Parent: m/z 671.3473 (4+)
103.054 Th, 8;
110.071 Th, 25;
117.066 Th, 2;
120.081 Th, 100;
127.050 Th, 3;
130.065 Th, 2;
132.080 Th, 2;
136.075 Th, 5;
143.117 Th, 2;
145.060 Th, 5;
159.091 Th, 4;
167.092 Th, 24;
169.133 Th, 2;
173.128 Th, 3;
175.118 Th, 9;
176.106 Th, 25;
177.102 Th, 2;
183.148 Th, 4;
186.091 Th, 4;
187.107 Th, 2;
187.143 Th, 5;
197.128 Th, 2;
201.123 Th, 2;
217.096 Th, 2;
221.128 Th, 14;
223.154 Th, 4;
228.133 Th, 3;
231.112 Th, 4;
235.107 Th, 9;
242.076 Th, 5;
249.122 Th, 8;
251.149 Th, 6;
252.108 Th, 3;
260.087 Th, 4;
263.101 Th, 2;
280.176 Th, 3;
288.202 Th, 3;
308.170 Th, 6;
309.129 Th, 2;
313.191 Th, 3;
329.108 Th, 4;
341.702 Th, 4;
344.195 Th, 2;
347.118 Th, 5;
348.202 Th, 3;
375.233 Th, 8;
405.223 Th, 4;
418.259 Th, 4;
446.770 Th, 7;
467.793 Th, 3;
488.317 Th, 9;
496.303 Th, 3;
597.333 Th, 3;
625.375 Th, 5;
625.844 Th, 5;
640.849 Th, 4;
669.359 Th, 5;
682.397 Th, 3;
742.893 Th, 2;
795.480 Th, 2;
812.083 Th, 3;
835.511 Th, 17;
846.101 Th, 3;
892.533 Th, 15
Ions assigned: 175.118 y1 +R, 288.202 y2 +I, 375.233 y3 +S, 488.317 y4 +I, 682.397 y5 +H(cam), 341.702 y5++, 795.480 y6 +L, 892.533 y7 +P, 446.770 y7++, 496.303 y8++ +V, 597.333 y10++ +SD, 625.844 y11++ +G, 669.359 y12++ +S, 742.893 y13++ +F, 812.083 y22+++, 249.122 b2 +FT, 231.112 b2-H2O, 344.195 b3-H2O, 221.128 a2, 117.066 internal SG-CO, 127.050 internal SG-H2O, 145.060 internal SG, 169.133 internal VP-CO, 173.128 internal IS-CO, 197.128 internal VP, 201.123 internal IS, 217.096 internal FS-H2O, 223.154 internal LH-CO, 228.133 internal IN, 235.107 internal FS, 242.076 internal GSD-H2O, 251.149 internal LH, 252.108 internal HN, 260.087 internal GSD, 263.101 internal DF, 280.176 internal LH(cam)-CO, 308.170 internal LH(cam), 347.118 internal SGSD, 405.223 internal PLH(cam), 110.071 immonium H, 120.081 immonium F
Best candidate: FTINLHNTAADFSGSDVPLH(cam)ISIR
Est. probability: 0.70
Alternatives: other, probability 0.30
Neutral mass: 2681.360 Da

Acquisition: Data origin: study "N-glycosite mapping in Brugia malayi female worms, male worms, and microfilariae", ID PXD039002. organism=Brugia malayi. The sample: material: microfilariae; time: microfilariae; treatment: PNGase F deglycosylation in 18O water; extract: total tryptic peptides (no enrichment). Protein cleavage by trypsin. Instrument = Q Exactive; fragmentation = HCD.